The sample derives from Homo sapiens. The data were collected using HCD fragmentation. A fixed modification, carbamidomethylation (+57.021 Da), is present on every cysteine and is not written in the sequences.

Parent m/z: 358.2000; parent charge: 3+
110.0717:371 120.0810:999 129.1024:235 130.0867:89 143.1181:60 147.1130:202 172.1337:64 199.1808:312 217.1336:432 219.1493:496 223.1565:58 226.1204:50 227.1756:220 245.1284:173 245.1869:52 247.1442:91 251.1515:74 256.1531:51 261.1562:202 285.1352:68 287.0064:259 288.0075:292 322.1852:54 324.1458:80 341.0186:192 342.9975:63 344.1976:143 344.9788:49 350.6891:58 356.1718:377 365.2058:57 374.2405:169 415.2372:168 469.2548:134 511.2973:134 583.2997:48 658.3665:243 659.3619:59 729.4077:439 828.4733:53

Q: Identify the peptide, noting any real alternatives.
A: PFVAFHINK
Assignment confidence: fairly confident

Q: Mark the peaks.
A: {"immonium H": 110.0717, "immonium F": 120.0810, "y1-H2O+": 129.1024, "y1-NH3+": 130.0867, "y1+": 147.1130, "a2+": 217.1336, "int. FV-CO": 219.1493, "int. HI-CO": 223.1565, "b2+": 245.1284, "int. FV": 247.1442, "int. HI": 251.1515, "y4++": 256.1531, "y2+": 261.1562, "int. FH": 285.1352, "b3+": 344.1976, "int. AFH": 356.1718, "y6++": 365.2058, "y3+": 374.2405, "b4+": 415.2372, "int. AFHI": 469.2548, "y4+": 511.2973, "y5+": 658.3665, "y6+": 729.4077, "y7+": 828.4733}

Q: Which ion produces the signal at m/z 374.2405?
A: Ion: y3+. m/z: 374.2405. Corresponds to the last 3 residues (INK), charge 1+.

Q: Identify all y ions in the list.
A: y1, y2, y3, y4, y5, y6 and y7.

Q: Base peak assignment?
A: m/z: 120.0810 | Ion: immonium F | Description: the immonium ion of phenylalanine

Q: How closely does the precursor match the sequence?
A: The computed m/z is 358.2028; the error is therefore -7.8 ppm.